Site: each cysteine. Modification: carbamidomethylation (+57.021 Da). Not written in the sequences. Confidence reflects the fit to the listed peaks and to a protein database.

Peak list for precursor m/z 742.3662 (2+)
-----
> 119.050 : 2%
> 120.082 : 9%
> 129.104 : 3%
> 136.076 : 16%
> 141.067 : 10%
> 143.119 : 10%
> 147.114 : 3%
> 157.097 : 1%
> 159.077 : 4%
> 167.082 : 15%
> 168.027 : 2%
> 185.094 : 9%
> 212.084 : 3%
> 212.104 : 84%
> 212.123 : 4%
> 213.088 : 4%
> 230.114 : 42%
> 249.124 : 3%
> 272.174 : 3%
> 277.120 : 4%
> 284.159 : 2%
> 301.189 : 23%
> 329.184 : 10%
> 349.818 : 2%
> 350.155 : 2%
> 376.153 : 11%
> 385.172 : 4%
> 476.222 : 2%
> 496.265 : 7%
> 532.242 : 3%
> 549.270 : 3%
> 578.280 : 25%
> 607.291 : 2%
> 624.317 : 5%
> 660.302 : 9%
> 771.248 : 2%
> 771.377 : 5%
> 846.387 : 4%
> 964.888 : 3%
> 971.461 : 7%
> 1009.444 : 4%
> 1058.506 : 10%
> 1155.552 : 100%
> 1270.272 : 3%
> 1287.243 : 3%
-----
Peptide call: ASAVPSAEFQWYK (prob. 99%)
Molecular formula: C70H98N16O20; Bond coverage: 7 of 12; Neutral mass: 1482.718 Da; Residues whose order the peaks leave open: A1-S2, A7-F9, Q10-Y12
Peaks accounted for:
1155.552,y9
212.104,b3-H2O
230.114,b3
578.280,y9^2+
301.189,a4
136.076,imm(Y)
167.082,internal PS-H2O
1058.506,y8
141.067,b2-H2O
329.184,b4
660.302,internal PSAEFQ
120.082,imm(F)
185.094,internal PS
971.461,y7
624.317,y4
159.077,b2
385.172,internal PSAE
277.120,internal EF
249.124,internal EF-CO
147.114,y1
129.104,y1-H2O
532.242,internal PSAEF
284.159,internal VPS
607.291,y4-NH3
350.155,internal WY
157.097,internal PS-CO

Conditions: Material from Homo sapiens was analysed. MS2 fragmentation method: HCD.